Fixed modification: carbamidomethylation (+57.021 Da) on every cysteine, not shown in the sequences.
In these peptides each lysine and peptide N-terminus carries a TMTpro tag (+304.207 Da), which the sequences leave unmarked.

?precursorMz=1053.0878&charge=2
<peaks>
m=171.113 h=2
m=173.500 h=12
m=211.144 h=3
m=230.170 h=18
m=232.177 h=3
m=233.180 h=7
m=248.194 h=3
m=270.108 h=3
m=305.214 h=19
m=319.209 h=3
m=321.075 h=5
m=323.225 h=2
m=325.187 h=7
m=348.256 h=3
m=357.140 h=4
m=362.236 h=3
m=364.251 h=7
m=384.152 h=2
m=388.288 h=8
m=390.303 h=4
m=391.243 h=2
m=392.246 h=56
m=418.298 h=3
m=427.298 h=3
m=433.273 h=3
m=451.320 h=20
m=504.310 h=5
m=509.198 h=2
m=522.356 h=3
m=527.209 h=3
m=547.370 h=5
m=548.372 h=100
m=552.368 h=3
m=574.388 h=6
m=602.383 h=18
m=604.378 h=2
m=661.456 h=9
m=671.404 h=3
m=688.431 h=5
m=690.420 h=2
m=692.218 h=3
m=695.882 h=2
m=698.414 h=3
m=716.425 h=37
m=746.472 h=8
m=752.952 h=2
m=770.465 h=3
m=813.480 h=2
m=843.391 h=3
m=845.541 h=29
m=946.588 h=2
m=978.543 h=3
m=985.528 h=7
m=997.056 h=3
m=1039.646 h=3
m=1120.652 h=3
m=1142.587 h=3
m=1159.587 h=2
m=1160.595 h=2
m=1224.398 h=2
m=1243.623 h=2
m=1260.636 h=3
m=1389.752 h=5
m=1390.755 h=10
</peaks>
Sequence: SPLNPGDSSTPSLPK
Confidence: 99%
Could also be: none close
Modified residues: only the fixed ones
Chemical formula: C80[13C]14H155N19[15N]4O30
Theoretical neutral mass: 2104.1661 Da
Explained intensity: 69%
Bonds covered: 10 of 14
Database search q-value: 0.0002
Residues the ladder does not order: P2-L3, G6-D7, P11-S12
Matched peaks:
<peaks>
m=171.113 h=2 = ?
m=173.500 h=12 = ?
m=211.144 h=3 = internal PL
m=230.170 h=18 = ?
m=232.177 h=3 = ?
m=233.180 h=7 = ?
m=248.194 h=3 = ?
m=270.108 h=3 = internal PGD
m=305.214 h=19 = intact tag
m=319.209 h=3 = ?
m=321.075 h=5 = ?
m=323.225 h=2 = ?
m=325.187 h=7 = internal PLN
m=348.256 h=3 = ?
m=357.140 h=4 = internal PGDS
m=362.236 h=3 = ?
m=364.251 h=7 = a1
m=384.152 h=2 = internal NPGD
m=388.288 h=8 = ?
m=390.303 h=4 = ?
m=391.243 h=2 = ?
m=392.246 h=56 = b1
m=418.298 h=3 = ?
m=427.298 h=3 = ?
m=433.273 h=3 = ?
m=451.320 h=20 = y1
m=504.310 h=5 = ?
m=509.198 h=2 = ?
m=522.356 h=3 = ?
m=527.209 h=3 = ?
m=547.370 h=5 = ?
m=548.372 h=100 = y2
m=552.368 h=3 = ?
m=574.388 h=6 = a3
m=602.383 h=18 = b3
m=604.378 h=2 = ?
m=661.456 h=9 = y3
m=671.404 h=3 = ?
m=688.431 h=5 = a4
m=690.420 h=2 = ?
m=692.218 h=3 = ?
m=695.882 h=2 = ?
m=698.414 h=3 = b4-18
m=716.425 h=37 = b4
m=746.472 h=8 = ?
m=752.952 h=2 = ?
m=770.465 h=3 = ?
m=813.480 h=2 = b5
m=843.391 h=3 = ?
m=845.541 h=29 = y5
m=946.588 h=2 = y6
m=978.543 h=3 = ?
m=985.528 h=7 = b7
m=997.056 h=3 = ?
m=1039.646 h=3 = ?
m=1120.652 h=3 = y8
m=1142.587 h=3 = ?
m=1159.587 h=2 = b9
m=1160.595 h=2 = b9 13C
m=1224.398 h=2 = ?
m=1243.623 h=2 = ?
m=1260.636 h=3 = b10
m=1389.752 h=5 = y11
m=1390.755 h=10 = ?
</peaks>

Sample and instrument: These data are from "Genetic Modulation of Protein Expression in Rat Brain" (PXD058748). Taxon: Rattus norvegicus. Recorded for this sample: material: whole brain. Proteins were subjected to digestion with trypsin. The instrument in this experiment was Orbitrap Fusion; ions were fragmented by HCD.